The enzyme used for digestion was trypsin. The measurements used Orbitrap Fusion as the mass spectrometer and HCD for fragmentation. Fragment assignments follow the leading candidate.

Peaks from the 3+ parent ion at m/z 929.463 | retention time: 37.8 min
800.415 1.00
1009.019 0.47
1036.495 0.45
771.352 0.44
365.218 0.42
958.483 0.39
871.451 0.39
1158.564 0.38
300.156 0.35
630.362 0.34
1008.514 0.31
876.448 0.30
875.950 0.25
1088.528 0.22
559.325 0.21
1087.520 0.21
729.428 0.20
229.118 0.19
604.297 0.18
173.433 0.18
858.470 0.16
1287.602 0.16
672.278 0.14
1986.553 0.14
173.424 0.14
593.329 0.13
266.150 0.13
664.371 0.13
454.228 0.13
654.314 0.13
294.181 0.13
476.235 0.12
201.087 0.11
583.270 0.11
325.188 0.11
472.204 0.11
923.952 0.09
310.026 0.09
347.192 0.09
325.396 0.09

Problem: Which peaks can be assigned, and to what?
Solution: y3 (347.192); y4 (476.235); y5 (604.297); y7 (800.415); y8 (871.451); y9 (958.483); y10 (1087.520); y11 (1158.564); y12 (1287.602); y17++ (875.950); y20++ (1008.514); b2 (229.118); b3 (300.156); b7 (771.352); b10 (1036.495); int. EA (201.087); int. PPA (266.150); int. PPV (294.181); int. PVQ (325.188); int. APPV (365.218); int. PVQE (454.228); int. VDEQ (472.204); int. PPAPPV (559.325); int. PVQEE (583.270); int. PPVAVE (593.329); int. PVQEEA (654.314); y17++ isotope (876.448); y20++ isotope (1009.019); y10 isotope (1088.528)

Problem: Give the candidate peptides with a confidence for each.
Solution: VEAVDEQPPAPPVAVEAESAPVQEEAK
Confidence: 0.99